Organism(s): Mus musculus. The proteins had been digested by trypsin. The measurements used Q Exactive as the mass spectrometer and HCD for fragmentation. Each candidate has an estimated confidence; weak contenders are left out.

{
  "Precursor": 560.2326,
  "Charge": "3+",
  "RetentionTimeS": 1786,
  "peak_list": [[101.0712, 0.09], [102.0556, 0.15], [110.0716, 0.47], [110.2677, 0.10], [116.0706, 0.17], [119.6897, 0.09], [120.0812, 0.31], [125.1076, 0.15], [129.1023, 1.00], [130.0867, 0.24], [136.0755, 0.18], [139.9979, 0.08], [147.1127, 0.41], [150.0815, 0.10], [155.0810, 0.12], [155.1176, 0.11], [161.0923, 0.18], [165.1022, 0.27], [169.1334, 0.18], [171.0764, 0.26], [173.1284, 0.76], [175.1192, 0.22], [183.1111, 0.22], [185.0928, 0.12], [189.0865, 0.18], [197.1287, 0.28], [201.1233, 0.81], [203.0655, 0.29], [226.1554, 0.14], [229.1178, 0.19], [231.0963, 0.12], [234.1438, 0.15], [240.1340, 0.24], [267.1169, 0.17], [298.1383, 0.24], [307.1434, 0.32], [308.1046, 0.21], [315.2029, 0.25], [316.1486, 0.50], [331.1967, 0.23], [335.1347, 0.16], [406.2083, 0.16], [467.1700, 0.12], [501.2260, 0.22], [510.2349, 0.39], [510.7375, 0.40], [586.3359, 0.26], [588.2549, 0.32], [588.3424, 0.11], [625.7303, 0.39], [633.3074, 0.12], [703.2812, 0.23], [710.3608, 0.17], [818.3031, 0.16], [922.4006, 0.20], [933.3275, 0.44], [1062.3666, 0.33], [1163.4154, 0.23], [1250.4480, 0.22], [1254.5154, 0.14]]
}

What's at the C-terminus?
Lysine [K].

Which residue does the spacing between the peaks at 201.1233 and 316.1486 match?
That is a gap of 115.0253, so it matches aspartate (D) (residue mass 115.0269).

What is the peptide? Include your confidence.
LSDLSTEDDDSGHC(+57.02)K, probability 0.99

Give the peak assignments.
y1-18 129.1023, b2 201.1233, a2 173.1284, b3 316.1486, imm(H) 110.0716, y8 933.3275, y1 147.1127, y11^2 625.7303, y9 1062.3666, y5 588.2549, y2 307.1434, SD internal 203.0655, ST-18 internal 171.0764, b3-18 298.1383, y1-17 130.0867, y10 1163.4154, y6 703.2812, y4 501.2260, y11 1250.4480, b2-18 183.1111, DL internal 229.1178, ST-28 internal 161.0923, ST internal 189.0865, y7 818.3031, imm(E) 102.0556, TE internal 231.0963, y8^2 467.1700

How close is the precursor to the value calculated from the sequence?
Referenced to the computed m/z of 560.2335, the error is -1.7 ppm.

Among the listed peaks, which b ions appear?
b2 and b3.